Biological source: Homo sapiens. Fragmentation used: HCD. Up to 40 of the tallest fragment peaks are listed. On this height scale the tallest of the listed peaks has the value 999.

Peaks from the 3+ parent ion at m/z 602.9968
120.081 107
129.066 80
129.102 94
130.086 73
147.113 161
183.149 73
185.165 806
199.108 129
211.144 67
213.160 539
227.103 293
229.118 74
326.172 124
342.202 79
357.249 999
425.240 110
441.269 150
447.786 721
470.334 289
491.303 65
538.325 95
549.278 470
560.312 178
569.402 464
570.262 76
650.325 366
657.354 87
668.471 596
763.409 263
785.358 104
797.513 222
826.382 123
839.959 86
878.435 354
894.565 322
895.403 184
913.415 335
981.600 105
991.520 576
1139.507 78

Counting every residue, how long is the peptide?
The peptide is 17 residues long.

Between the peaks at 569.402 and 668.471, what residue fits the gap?
Taking the difference yields 99.069, in agreement with valine (V), residue mass 99.068.

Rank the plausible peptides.
AGPSQHFTSPEVVIPLK
Probability: 99%

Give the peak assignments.
120.081  F immonium
129.066  b2
129.102  y1-H2O
130.086  y1-NH3
147.113  y1
183.149  internal IP-CO
185.165  internal VI-CO
199.108  internal PE-CO
211.144  internal IP
213.160  internal VI
227.103  internal PE
229.118  internal EV
326.172  internal PEV
357.249  y3
425.240  internal PEVV
441.269  internal EVVI
447.786  y8^2
470.334  y4
491.303  y9^2
538.325  internal PEVVI
560.312  y15^3
569.402  y5
570.262  b11^2
668.471  y6
797.513  y7
826.382  b8
839.959  y15^2
894.565  y8
895.403  b9-H2O
913.415  b9
981.600  y9
1139.507  b11